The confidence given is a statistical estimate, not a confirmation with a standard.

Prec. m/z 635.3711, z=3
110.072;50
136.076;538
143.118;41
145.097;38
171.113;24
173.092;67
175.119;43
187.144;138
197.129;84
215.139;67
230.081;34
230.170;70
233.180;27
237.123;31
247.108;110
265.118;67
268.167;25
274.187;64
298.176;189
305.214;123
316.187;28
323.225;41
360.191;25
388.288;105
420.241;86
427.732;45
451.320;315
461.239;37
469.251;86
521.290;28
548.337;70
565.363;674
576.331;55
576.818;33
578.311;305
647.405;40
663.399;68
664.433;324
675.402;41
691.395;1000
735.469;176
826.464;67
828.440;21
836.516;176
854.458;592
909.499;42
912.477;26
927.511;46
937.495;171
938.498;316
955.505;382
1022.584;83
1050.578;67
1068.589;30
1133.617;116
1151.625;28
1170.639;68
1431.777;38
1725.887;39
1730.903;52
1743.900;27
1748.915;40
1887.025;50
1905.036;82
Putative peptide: [TMTpro]-DTGLYTITAVNK[TMTpro]
Match confidence: firm, 99%
Mods: a TMTpro tag on the N-terminus and a TMTpro tag on K12
Formula: C73[13C]14H144N16[15N]4O26
Mass error: +0.2 ppm
Bonds covered: 11 of 11
Residues the ladder does not order: none
Labelled peaks:
136.08 immonium Y
143.12 internal-GL-CO
145.10 internal-TA-CO
171.11 internal-GL
173.09 internal-TA
187.14 internal-TI-CO
197.13 internal-TI-H2O
215.14 internal-TI
237.12 internal-YT-CO
247.11 internal-YT-H2O
265.12 internal-YT
298.18 internal-TIT-H2O
305.21 tag ion
316.19 internal-TIT
420.24 b1+
451.32 y1+
521.29 b2+
548.34 y2-NH3+
565.36 y2+
578.31 b3+
647.41 y3-NH3+
663.40 a4+
664.43 y3+
691.40 b4+
735.47 y4+
826.46 a5+
836.52 y5+
854.46 b5+
927.51 a6+
937.50 b6-H2O+
955.51 b6+
1050.58 b7-H2O+
1068.59 b7+
1151.63 b8-H2O+

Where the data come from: The sample originates from Python bivittatus. Sample details: material: heart ventricle tissue; mixed: pooled feeding timepoints (TMT multiplex). Protease for the digest: trypsin. Instrument = Q Exactive HF-X. Multiply charged fragments may be listed at their singly charged m/z, since the data were charge-deconvoluted.